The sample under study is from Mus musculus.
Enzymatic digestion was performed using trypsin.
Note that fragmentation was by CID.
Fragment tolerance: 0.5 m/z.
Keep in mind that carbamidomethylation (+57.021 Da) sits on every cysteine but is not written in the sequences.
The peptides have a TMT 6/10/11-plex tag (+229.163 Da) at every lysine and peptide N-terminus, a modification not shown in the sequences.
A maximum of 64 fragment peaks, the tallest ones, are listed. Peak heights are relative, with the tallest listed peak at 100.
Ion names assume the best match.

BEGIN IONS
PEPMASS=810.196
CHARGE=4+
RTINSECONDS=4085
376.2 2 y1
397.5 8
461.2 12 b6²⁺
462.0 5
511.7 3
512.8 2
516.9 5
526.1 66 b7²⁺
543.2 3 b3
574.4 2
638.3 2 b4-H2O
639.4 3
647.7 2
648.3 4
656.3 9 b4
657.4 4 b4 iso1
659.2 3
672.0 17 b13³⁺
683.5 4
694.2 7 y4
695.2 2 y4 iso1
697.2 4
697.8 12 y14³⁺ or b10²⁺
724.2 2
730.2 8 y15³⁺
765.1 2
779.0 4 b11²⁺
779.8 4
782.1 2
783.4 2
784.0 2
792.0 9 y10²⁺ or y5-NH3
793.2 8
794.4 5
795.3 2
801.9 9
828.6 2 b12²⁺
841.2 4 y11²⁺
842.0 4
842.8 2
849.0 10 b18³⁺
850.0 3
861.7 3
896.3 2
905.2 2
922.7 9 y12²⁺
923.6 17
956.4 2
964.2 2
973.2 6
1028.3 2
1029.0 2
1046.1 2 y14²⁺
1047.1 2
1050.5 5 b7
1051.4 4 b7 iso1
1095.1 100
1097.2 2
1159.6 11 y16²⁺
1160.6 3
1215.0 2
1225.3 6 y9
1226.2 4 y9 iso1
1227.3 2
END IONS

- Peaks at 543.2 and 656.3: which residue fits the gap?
  The gap equals 113.1 and corresponds to leucine or isoleucine (L/I), which has a residue mass of 113.1.

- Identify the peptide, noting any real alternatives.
  IVTIHQEPFVYVKPTMSDGTCK
Posterior probability: 0.99

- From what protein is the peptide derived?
  Glutamate receptor ionotropic, NMDA 1 (Grin1, P35438), residues 400 to 421.

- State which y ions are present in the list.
  y1, y4, y9, y11, y12, y14, y15 and y16.

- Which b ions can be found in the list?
  b3, b4, b6, b7, b11, b12, b13 and b18.